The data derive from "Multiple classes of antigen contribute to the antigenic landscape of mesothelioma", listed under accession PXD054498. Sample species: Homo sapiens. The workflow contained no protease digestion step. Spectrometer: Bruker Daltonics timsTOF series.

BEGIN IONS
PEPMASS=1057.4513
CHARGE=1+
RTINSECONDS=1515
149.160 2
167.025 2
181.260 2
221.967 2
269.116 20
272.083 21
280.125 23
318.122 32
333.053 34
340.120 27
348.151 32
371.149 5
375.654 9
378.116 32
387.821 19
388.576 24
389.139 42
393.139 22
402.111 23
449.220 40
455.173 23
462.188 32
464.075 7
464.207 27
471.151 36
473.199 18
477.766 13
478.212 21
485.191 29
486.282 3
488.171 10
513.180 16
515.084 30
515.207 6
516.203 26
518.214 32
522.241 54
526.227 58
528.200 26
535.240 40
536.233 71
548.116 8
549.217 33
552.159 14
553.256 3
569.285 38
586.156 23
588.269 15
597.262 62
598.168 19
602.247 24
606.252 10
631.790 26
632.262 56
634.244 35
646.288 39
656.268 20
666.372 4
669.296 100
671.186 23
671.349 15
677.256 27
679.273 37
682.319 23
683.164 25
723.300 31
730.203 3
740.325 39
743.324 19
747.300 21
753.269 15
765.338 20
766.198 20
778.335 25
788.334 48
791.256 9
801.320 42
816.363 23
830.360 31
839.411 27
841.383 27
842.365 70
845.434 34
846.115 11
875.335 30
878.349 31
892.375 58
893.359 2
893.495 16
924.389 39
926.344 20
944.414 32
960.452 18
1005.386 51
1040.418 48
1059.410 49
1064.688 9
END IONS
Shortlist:
1. SETAFQNNF - 80%
2. SVSDFNQNF - 15%
Another sequence also explains some of the peaks.
What each peak is, assuming the first:
* 280.125 = y2
* 669.296 = y5
* 740.325 = y6
* 841.383 = y7
* 318.122 = b3
* 536.233 = b5
* 778.335 = b7
* 892.375 = b8
* 723.300 = y6-NH3
* 371.149 = b4-H2O
* 518.214 = b5-H2O
* 646.288 = b6-H2O
* 875.335 = b8-NH3
* 1040.418 = parent-NH3